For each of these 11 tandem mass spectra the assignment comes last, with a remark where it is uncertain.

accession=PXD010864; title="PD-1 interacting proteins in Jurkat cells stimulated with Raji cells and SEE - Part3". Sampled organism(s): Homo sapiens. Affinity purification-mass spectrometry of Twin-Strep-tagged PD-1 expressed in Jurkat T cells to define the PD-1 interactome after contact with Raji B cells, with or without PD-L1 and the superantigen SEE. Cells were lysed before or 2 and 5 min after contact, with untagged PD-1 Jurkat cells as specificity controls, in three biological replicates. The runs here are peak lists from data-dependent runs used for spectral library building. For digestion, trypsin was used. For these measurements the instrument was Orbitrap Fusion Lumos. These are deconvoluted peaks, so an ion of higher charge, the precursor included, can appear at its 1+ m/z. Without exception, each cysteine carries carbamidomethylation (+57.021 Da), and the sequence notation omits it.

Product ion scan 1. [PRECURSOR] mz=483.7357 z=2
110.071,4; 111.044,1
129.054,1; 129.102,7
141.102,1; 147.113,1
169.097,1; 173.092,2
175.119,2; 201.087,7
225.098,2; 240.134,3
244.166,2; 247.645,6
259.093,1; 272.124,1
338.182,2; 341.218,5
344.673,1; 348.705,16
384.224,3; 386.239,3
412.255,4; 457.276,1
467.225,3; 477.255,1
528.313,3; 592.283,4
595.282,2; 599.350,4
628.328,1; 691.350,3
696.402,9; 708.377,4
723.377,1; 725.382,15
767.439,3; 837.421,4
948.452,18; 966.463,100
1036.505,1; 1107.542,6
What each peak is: 175.119: y1 +R, 338.182: y2 +Y, 708.377: y5 +VDR, 837.421: y6 +E, 259.093: b2 +EE, 477.255: y3-17, 592.283: y4-17, 691.350: y5-17, 966.463: precursor
Interpretation: EEVDRYR
Est. probability: 90%
Close rivals: none
Bond coverage: 4 of 6 | Precursor neutral mass: 965.457 Da

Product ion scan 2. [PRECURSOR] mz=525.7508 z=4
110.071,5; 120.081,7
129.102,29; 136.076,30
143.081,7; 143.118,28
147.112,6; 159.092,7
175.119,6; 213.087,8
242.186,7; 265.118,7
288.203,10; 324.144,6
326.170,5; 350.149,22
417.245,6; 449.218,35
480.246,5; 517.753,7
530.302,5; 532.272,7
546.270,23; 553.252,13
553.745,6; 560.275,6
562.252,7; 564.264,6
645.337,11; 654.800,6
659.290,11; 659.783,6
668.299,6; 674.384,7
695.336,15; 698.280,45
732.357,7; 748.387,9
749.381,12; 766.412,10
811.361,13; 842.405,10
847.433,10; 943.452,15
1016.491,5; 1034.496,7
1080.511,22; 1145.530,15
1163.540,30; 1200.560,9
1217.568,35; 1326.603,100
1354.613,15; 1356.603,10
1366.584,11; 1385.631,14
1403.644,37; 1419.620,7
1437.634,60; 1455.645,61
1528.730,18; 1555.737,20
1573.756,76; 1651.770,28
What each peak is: 147.112: y1 +K, 1034.496: y8, 517.753: y8^2+, 1163.540: y9 +E, 1326.603: y10 +Y, 1455.645: y11 +E, 1651.770: y13 +PV, 350.149: b2 +YW, 449.218: b3 +V, 546.270: b4 +P, 645.337: b5 +V, 129.102: y1-18, 1016.491: y8-18, 1145.530: y9-18, 654.800: y10-18^2+, 1437.634: y11-18, 326.170: internal PVE, 136.076: immonium Y, 159.092: immonium W
Interpretation: YWVPVEYEEEEKKEDK
Est. probability: 99%
Close rivals: none
Bond coverage: 8 of 15 | Precursor neutral mass: 2098.974 Da

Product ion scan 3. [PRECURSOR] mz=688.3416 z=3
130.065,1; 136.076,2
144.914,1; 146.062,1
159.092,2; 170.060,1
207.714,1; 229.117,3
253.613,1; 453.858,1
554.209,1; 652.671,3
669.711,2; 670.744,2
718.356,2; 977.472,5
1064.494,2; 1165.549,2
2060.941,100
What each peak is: 977.472: b8, 1064.494: b9 +S, 1165.549: b10 +T
Interpretation: ECGKAFRQSTHLAHHQR
Est. probability: 60%
Close rivals: none
Precursor neutral mass: 2062.003 Da

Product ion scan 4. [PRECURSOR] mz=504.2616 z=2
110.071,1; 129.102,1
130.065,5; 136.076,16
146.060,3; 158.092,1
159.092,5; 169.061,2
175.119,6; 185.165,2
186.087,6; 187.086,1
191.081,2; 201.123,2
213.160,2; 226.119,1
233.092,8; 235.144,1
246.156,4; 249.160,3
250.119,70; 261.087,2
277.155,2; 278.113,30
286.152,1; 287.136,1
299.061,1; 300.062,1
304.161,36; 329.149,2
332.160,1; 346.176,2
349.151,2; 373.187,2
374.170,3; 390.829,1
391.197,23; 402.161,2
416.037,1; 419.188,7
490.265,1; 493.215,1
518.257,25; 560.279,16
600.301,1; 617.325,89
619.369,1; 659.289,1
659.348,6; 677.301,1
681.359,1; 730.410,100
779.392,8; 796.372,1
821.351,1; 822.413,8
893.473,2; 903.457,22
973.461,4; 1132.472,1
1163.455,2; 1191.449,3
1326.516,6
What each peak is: 175.119: y1 +R, 304.161: y2 +E, 419.188: y3 +D, 518.257: y4 +V, 617.325: y5 +V, 730.410: y6 +I, 893.473: y7 +Y, 278.113: b2 +NY, 391.197: b3 +I, 490.265: b4 +V, 158.092: y1-17, 286.152: y2-18, 287.136: y2-17, 402.161: y3-17, 600.301: y5-17, 261.087: b2-17, 373.187: b3-18, 374.170: b3-17, 250.119: a2, 185.165: internal IV-28, 213.160: internal IV, 249.160: internal YI-28, 277.155: internal YI, 136.076: immonium Y
Interpretation: NYIVVDER
Est. probability: 99%
Close rivals: none
Bond coverage: 7 of 7 | Precursor neutral mass: 1006.509 Da

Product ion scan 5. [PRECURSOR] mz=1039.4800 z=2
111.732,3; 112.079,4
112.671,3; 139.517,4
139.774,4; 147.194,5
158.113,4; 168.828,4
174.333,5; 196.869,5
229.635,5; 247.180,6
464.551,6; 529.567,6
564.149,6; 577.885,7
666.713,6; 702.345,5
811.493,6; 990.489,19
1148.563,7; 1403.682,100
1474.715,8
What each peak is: 990.489: y9, 1148.563: y11 +SA, 1403.682: y14 +PSA, 702.345: y14^2+, 1474.715: y15 +A
Interpretation: STCPSAAPSASAPAMTTVENK
Est. probability: 60%
Close rivals: none
Precursor neutral mass: 2076.945 Da

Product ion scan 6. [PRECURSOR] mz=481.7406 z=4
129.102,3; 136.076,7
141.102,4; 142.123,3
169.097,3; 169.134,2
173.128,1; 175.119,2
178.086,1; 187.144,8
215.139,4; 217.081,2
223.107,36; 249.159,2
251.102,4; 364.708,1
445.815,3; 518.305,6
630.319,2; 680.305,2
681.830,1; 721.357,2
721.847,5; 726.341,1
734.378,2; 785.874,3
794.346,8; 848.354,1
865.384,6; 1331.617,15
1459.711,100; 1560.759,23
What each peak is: 518.305: y4, 734.378: y6 +SE, 681.830: y11^2+, 1459.711: y12 +P, 1560.759: y13 +T, 251.102: b2 +SY, 129.102: y1-18, 630.319: y5-17, 721.357: y12-18^2+, 721.847: y12-17^2+, 223.107: a2, 187.144: internal LT-28, 215.139: internal LT, 217.081: internal ES, 726.341: internal PVRDEE, 136.076: immonium Y
Interpretation: SYLTPVRDEESESQRK
Est. probability: 90%
Close rivals: none
Bond coverage: 6 of 15 | Precursor neutral mass: 1922.933 Da

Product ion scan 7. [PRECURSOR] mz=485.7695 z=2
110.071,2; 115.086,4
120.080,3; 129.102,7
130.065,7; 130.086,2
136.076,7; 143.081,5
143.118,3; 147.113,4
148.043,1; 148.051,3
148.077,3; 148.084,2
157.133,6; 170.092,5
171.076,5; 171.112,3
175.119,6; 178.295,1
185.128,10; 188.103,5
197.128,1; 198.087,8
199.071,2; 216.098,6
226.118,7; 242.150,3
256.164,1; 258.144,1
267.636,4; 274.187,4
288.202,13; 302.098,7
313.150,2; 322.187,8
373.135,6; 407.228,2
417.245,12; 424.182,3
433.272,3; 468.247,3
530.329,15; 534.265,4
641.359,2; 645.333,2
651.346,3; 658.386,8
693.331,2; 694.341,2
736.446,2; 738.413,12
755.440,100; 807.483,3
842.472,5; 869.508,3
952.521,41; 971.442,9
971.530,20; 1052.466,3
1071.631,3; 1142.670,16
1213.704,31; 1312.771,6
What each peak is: 175.119: y1 +R, 288.202: y2 +I, 417.245: y3 +E, 530.329: y4 +L, 658.386: y5 +Q, 755.440: y6 +P, 842.472: y7 +S, 216.098: b2 +QS, 313.150: b3 +P, 641.359: y5-17, 738.413: y6-17, 198.087: b2-18, 199.071: b2-17, 424.182: b4-17, 188.103: a2, 226.118: internal PQ, 242.150: internal QL, 468.247: internal PQLE
Interpretation: QSPQLEIR
Est. probability: 99%
Close rivals: none
Bond coverage: 7 of 7 | Precursor neutral mass: 969.524 Da

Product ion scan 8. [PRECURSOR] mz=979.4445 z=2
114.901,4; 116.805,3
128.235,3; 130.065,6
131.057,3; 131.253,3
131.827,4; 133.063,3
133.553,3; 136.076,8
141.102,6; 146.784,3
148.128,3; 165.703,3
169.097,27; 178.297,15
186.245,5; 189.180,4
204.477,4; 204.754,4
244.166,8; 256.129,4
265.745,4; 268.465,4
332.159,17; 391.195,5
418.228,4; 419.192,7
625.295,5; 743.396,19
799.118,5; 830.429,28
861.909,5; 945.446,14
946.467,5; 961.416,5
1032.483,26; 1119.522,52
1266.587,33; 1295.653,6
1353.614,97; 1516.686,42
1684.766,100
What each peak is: 244.166: y2 +PK, 418.228: y4 +SS, 743.396: y7 +PLD, 830.429: y8 +S, 945.446: y9 +D, 1032.483: y10 +S, 1119.522: y11 +S, 1266.587: y12 +F, 1353.614: y13 +S, 1516.686: y14 +Y, 1684.766: y16 +PA, 141.102: internal PA-28, 169.097: internal PA, 256.129: internal SPA, 332.159: internal PAY, 419.192: internal SPAY, 136.076: immonium Y
Interpretation: WSPAYSFSSDSPLDSSPK
Est. probability: 99%
Close rivals: none
Bond coverage: 11 of 17 | Precursor neutral mass: 1956.874 Da

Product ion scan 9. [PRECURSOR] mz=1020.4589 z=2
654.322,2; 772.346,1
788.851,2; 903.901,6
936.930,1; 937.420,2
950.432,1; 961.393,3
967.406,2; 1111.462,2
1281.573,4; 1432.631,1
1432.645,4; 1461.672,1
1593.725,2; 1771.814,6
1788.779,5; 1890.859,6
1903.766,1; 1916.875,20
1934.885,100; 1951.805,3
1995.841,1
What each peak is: 1281.573: y12, 1461.672: b15, 788.851: b16^2+ +D, 1934.885: y19-18
Interpretation: SNKGEEGGAGEPGKYDSMAR
Est. probability: 60%
Close rivals: none
Precursor neutral mass: 2038.903 Da

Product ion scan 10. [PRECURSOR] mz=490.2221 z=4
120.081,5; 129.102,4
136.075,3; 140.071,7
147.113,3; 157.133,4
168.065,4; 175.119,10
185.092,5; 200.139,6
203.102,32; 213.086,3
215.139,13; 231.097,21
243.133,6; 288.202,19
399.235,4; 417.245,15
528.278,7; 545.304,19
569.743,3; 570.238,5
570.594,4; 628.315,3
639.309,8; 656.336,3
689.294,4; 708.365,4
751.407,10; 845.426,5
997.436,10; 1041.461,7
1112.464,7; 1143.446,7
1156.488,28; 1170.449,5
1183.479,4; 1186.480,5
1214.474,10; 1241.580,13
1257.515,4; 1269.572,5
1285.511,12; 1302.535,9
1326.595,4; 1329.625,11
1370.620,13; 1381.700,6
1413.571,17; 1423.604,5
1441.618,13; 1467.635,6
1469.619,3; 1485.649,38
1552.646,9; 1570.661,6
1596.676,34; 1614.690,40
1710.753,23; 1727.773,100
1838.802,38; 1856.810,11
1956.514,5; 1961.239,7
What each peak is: 147.113: y1 +K, 569.743: y9^2+, 1285.511: y10 +M[Oxidation], 1614.690: y13 +ISE, 1727.773: y14 +I, 1856.810: y15 +E, 231.097: b2 +TE, 129.102: y1-18, 1596.676: y13-18, 1710.753: y14-17, 1838.802: y15-18, 213.086: b2-18, 203.102: a2, 215.139: internal EI-28, 243.133: internal EI, 136.075: immonium Y
Interpretation: TEIISEM[Oxidation]NQIYEDNDK
Est. probability: 85%
Close rivals: none
Bond coverage: 6 of 15 | Precursor neutral mass: 1956.859 Da

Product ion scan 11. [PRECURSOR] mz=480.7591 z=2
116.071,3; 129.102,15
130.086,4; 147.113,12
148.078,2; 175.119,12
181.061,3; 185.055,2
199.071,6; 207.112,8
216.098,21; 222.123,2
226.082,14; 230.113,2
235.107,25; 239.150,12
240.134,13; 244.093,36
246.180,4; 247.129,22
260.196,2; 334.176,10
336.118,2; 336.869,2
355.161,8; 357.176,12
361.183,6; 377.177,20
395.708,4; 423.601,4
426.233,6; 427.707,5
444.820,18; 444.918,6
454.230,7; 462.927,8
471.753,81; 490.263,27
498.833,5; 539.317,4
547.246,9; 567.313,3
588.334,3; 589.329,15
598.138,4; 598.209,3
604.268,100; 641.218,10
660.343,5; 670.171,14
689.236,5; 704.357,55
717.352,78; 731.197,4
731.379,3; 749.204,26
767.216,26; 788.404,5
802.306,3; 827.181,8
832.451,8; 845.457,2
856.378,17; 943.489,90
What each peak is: 175.119: y1 +R, 377.177: y3 +SD, 490.263: y4 +L, 589.329: y5 +V, 704.357: y6 +D, 832.451: y7 +K, 239.150: b2-18, 240.134: b2-17, 355.161: b3-17, 454.230: b4-17, 567.313: b5-17, 471.753: precursor-18^2+
Interpretation: QKDVLSDR
Est. probability: 99%
Close rivals: none
Bond coverage: 6 of 7 | Precursor neutral mass: 959.504 Da